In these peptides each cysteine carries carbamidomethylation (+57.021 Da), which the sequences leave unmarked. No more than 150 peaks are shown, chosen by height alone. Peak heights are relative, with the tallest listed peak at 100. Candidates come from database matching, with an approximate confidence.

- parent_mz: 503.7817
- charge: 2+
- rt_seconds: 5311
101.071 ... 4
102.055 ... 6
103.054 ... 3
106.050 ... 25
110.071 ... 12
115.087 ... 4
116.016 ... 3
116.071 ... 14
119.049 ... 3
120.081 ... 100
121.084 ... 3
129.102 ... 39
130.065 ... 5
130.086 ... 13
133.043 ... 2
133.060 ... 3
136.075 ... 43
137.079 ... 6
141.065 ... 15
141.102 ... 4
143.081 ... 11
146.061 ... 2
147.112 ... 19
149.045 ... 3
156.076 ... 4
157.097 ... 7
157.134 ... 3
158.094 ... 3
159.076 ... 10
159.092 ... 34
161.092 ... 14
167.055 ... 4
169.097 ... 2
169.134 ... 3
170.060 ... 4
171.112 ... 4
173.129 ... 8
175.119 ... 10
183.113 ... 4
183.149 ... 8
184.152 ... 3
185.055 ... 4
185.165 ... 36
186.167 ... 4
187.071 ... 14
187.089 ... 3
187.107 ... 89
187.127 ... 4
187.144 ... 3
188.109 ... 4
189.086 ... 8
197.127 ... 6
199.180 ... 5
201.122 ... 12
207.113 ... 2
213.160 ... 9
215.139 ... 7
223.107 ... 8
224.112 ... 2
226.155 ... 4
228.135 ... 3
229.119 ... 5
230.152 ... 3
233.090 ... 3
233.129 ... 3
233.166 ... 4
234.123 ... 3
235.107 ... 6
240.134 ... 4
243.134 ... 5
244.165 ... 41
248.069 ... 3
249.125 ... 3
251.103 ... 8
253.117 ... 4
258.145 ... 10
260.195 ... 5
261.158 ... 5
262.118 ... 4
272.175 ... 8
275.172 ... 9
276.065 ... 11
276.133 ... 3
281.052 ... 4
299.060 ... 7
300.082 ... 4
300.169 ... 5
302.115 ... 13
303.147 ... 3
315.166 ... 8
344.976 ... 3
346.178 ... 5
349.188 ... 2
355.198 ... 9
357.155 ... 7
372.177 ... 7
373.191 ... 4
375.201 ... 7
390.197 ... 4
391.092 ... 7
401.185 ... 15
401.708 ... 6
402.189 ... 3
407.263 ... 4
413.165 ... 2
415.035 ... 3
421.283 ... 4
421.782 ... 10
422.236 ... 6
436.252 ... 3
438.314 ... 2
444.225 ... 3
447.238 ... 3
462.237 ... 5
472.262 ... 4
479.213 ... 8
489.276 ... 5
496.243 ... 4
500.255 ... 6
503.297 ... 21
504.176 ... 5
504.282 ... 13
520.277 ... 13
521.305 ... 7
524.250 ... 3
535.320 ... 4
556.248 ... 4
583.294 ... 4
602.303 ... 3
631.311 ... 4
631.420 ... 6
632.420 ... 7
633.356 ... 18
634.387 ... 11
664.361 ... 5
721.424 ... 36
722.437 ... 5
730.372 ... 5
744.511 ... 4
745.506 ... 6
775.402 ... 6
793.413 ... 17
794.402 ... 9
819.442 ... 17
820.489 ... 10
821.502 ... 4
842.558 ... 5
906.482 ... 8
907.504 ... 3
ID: ADVSINFLK
Est. probability: 0.99
Lower-ranked matches: none
Modified residues: none
Molecular formula: C46H75N11O14
Calculated mass: 1005.5495 Da
Precursor error: -0.6 ppm
Cleavages seen: 7 of 8
Observed mass: 1005.549 Da
Residues whose order the peaks leave open: A1-D2
Assignments:
mz,ion
120.081,imm F
129.102,y1-18
721.424,y6
503.297,y4-18
147.112,y1
187.071,b2
130.086,y1-17
634.387,y5
258.145,a3
820.489,y7
159.076,a2
315.166,internal SIN
375.201,internal INF
521.305,y4
261.158,y4^2
260.195,y2
407.263,y3
121.084,imm F M+1

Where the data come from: The sample was digested using trypsin. Fragmentation was done with HCD.